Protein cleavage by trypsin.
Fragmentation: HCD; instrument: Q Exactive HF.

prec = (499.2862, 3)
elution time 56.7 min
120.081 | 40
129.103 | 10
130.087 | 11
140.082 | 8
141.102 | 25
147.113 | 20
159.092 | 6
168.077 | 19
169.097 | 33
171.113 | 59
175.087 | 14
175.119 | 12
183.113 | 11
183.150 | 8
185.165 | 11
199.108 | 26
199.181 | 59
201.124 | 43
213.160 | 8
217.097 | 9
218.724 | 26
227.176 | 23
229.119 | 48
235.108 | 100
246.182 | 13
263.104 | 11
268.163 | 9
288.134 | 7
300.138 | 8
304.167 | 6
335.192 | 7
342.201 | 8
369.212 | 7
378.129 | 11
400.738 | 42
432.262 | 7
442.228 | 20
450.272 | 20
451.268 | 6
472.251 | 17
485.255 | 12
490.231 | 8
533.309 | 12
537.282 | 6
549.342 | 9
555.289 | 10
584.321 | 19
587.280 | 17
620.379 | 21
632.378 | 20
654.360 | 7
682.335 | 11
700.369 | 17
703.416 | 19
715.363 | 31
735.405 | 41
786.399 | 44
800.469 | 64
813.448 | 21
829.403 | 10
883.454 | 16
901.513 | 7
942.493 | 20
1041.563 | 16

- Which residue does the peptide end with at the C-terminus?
  Residue: lysine (K).

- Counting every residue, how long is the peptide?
  13 amino acid residues.

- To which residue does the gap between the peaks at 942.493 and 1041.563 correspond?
  The two peaks differ by 99.070; this matches valine (V), residue mass 99.068.

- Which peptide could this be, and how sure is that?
  LLVEVELIDHSTK 99%

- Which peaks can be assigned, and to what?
  129.103 = y1-H2O | 130.087 = y1-NH3 | 147.113 = y1 | 159.092 = y3-H2O++ | 199.181 = a2 | 227.176 = b2 | 335.192 = y3 | 472.251 = y4 | 587.280 = y5 | 700.369 = y6 | 813.448 = y7 | 942.493 = y8 | 1041.563 = y9
Likely also present: DFDAVGFVK [z=2] - 246.182 = y2 | 263.104 = b2 | 378.129 = b3 | 450.272 = y4 | 549.342 = y5 | 620.379 = y6 | 735.405 = y7